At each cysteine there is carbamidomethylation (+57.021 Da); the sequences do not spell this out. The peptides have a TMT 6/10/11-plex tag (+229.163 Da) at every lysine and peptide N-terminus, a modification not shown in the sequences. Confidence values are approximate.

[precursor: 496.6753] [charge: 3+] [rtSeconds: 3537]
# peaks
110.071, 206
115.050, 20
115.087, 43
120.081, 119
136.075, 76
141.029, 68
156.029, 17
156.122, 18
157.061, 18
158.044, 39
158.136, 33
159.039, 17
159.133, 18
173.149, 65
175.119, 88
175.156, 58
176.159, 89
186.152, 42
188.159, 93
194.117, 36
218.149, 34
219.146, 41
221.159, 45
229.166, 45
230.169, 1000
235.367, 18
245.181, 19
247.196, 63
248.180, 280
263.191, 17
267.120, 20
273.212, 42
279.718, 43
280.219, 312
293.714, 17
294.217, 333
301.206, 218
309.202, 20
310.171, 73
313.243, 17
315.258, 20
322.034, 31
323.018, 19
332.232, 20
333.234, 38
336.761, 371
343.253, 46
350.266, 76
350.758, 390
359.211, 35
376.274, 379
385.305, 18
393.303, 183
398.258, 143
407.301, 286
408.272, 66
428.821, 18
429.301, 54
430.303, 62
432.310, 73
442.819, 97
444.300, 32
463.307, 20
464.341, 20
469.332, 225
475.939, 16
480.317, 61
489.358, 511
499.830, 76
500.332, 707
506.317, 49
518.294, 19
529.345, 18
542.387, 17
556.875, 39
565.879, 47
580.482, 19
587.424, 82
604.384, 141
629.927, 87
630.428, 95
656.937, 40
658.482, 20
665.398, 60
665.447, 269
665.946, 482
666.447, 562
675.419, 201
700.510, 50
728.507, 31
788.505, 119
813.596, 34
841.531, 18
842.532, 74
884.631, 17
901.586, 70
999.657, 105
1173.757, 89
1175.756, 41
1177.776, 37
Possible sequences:
1) KIIADIK (very likely, 95%)
PTMs: only the fixed ones; Cleavages seen: 6 of 6; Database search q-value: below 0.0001; Neutral mass: 1487.004 Da; Stretches of unproven order: none
Peaks accounted for:
230.169 → whole tag
500.332 → b5²⁺
489.358 → y2
350.758 → b2²⁺
376.274 → y1
294.217 → b1²⁺
407.301 → b3²⁺
675.419 → y4
604.384 → y3
788.505 → y5
999.657 → b5
442.819 → b4²⁺
587.424 → b1
901.586 → y6
700.510 → b2
556.875 → b6²⁺
813.596 → b3
245.181 → y2²⁺
884.631 → b4

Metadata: Sample organism: Mus musculus. Sample details: material: CD4+ T cell blasts; extract: streptavidin affinity purification; mixed: p110δ-AviTag vs control pull-down, unstimulated vs TCR-stimulated. Enzyme used for proteolysis: trypsin. Setup: Q Exactive Plus, HCD.